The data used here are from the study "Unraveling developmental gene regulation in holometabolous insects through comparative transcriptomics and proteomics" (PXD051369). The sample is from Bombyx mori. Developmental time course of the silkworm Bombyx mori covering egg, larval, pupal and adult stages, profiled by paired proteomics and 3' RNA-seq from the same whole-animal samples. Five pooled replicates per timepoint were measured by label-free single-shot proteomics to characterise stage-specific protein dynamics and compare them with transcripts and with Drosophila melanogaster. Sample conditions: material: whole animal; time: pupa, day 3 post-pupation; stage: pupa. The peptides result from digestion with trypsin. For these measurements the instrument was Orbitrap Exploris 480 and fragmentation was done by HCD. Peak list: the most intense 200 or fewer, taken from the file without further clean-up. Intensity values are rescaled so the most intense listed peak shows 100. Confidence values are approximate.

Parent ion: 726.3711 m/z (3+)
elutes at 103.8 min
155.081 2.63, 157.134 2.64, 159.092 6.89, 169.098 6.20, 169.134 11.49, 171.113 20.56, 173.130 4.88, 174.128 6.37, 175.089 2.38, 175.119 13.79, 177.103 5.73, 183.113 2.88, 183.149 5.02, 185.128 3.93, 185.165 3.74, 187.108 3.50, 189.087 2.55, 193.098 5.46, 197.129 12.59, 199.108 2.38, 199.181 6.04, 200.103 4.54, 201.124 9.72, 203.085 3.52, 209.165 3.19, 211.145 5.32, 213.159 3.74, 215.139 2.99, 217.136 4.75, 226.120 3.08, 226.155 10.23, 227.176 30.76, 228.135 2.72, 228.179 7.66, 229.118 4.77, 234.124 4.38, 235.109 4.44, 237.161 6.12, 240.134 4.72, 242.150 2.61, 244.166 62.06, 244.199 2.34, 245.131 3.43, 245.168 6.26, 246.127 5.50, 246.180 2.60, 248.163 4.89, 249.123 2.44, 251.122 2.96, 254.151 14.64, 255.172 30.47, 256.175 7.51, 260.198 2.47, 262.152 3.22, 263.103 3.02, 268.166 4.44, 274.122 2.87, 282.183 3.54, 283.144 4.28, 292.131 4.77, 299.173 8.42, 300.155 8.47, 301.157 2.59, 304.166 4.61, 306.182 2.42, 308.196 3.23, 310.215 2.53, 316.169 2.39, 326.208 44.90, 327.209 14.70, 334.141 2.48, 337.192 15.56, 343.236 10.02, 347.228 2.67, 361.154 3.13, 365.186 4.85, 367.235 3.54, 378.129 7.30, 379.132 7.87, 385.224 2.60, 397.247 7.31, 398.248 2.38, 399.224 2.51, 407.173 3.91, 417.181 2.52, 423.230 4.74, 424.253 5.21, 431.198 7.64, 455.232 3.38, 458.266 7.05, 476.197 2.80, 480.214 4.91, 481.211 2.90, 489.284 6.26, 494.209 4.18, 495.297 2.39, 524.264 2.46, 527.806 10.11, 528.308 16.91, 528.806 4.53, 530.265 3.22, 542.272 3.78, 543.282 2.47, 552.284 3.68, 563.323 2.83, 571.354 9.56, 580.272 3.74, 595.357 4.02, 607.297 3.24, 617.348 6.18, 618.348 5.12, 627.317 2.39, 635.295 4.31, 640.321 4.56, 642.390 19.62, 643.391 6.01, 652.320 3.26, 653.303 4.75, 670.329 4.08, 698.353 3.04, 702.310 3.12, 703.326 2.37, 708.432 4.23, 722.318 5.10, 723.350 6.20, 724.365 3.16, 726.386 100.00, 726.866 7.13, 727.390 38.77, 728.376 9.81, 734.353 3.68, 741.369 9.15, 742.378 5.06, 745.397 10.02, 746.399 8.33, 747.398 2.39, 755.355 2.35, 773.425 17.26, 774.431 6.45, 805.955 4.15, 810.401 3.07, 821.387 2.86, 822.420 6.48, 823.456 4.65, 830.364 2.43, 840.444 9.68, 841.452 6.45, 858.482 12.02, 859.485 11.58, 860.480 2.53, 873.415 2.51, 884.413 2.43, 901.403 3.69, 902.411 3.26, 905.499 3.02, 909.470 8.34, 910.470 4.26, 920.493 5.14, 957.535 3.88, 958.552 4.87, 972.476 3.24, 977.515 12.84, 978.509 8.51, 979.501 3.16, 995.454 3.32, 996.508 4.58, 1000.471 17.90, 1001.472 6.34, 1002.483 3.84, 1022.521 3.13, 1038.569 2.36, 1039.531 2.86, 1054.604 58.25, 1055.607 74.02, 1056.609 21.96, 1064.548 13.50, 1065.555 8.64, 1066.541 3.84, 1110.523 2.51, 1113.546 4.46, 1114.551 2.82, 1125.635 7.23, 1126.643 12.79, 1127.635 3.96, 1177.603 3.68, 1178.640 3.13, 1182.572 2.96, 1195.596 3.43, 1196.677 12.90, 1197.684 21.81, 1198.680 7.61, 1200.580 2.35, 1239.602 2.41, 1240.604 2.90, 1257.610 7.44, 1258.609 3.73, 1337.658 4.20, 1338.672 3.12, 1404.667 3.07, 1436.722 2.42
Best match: VAQFGHTVC[Carbamidomethyl]LSGFMALDVPK
Confidence in the match: very high
Modified residues: carbamidomethylation on C9
Molecular formula: C98H153N25O27S2
Calculated monoisotopic mass: 2176.0809 Da
Explained intensity: 28%
Backbone bonds with an ion: 14 of 19
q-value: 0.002
From protein: CathD (692768, Q4U5S3)
Stretches of unproven order: V1-A2, F4-H6, A15-L16, P19-K20
Fragment ions:
ion	m/z
b2	171.113
y2-H2O	226.155
y2	244.166
y2 iso1	245.168
int(SGF-H2O)	274.122
int(SGF)	292.131
b3	299.173
int(ALD)	300.155
int(ALD) iso1	301.157
int(MAL)	316.169
y3-NH3	326.208
y3-NH3 iso1	327.209
y3	343.236
int(TVC[Carbamidomethyl])	361.154
int(ALDV)	399.224
int(GFMA)	407.173
int(MALD)	431.198
y4	458.266
y10-NH3++	524.264
b6	640.321
y6	642.390
y6 iso1	643.391
b7	741.369
b7 iso1	742.378
y7	773.425
y7 iso1	774.431
b8-H2O	822.420
b8	840.444
b8 iso1	841.452
y8	920.493
a9	972.476
y9	977.515
b9	1000.471
b9 iso1	1001.472
b9 iso2	1002.483
y10	1064.548
y10 iso1	1065.555
b10	1113.546
b10 iso1	1114.551
b11-H2O	1182.572
b11	1200.580
b12-H2O	1239.602
b12-H2O iso1	1240.604
b12	1257.610
b12 iso1	1258.609
y12	1337.658
y12 iso1	1338.672
b13	1404.667
y13	1436.722